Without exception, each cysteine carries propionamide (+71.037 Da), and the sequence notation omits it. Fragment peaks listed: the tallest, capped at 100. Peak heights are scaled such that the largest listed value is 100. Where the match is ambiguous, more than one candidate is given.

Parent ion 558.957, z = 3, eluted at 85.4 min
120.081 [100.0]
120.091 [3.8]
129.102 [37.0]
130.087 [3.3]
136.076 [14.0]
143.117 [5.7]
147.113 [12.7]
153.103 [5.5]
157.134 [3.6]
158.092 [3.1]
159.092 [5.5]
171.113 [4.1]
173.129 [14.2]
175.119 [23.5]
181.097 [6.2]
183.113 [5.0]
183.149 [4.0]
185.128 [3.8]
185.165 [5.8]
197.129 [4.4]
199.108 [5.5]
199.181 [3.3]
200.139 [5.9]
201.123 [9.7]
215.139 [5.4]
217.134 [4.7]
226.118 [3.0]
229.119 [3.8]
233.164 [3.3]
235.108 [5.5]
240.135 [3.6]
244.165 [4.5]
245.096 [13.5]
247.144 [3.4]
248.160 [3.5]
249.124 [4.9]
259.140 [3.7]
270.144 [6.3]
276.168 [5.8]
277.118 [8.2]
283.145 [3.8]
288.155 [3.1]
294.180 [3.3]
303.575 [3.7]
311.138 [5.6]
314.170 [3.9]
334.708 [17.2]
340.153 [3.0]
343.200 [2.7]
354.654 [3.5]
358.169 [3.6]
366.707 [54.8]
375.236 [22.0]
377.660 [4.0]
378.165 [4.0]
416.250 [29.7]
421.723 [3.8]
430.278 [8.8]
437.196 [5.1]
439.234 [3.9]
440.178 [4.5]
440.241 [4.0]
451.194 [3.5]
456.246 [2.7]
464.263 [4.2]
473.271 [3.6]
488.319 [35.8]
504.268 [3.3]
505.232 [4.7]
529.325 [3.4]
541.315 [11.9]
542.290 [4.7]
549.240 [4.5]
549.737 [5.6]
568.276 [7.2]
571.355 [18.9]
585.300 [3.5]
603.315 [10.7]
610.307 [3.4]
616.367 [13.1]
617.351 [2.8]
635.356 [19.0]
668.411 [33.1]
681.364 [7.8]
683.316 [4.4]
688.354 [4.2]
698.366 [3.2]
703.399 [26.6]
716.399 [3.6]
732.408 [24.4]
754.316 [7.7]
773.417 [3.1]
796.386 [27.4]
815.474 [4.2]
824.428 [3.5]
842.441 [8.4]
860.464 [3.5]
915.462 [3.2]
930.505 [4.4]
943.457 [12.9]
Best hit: KYFEIDFPM[Oxidation]IVTR (near certain, 99%)
Modified residues: oxidation on M9; Molecular formula: C79H119N17O21S; Theoretical neutral mass: 1673.8487 Da; Backbone bonds with an ion: 10 of 12; From protein: Leucine carboxyl methyltransferase 1 (LCMT1, Q3T0H0); Position in protein: 115-127; Protein's organism: Bos taurus; Observed mass: 1673.849 Da; Residues whose order the peaks leave open: K1-F3
Peak labels: 120.081 -> imm(F); 136.076 -> imm(Y); 158.092 -> y1-17; 173.129 -> internal VT-28; 175.119 -> y1; 183.113 -> internal VT-18; 201.123 -> internal VT; 229.119 -> internal ID; 245.096 -> internal PM[Oxidation]; 249.124 -> internal FE-28; 259.140 -> y2-17; 276.168 -> y2; 277.118 -> internal FE; 283.145 -> internal YF-28; 311.138 -> internal YF; 334.708 -> y6-64^2+; 366.707 -> y6^2+; 375.236 -> y3; 439.234 -> b3; 440.241 -> y7^2+; 488.319 -> y4; 505.232 -> internal FEID; 568.276 -> b4; 571.355 -> y5-64; 610.307 -> y10-17^2+; 617.351 -> y5-18; 635.356 -> y5; 668.411 -> y6-64; 681.364 -> b5; 732.408 -> y6; 796.386 -> b6; 815.474 -> y7-64; 915.462 -> a7; 930.505 -> y8-64; 943.457 -> b7
Probable co-eluting peptide: TPIGSFLGSLSSLPATK, charge 3, m/z 559.31; its peaks: 147.113 -> y1; 199.108 -> b2; 248.160 -> y2; 416.250 -> y4; 456.246 -> b5; 603.315 -> b6; 616.367 -> y6; 703.399 -> y7; 716.399 -> b7; 773.417 -> b8

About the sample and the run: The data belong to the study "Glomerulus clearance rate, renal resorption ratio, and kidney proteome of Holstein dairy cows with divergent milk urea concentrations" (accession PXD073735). Material from Bos taurus was analysed. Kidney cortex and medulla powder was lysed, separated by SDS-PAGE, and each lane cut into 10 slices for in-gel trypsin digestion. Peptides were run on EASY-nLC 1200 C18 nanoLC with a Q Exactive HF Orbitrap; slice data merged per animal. Conditions of this sample: strain: German Holstein; material: kidney cortex and medulla; medium: total mixed ration, 15% crude protein. The peptides come from proteins digested with trypsin. The instrument used was Q Exactive HF.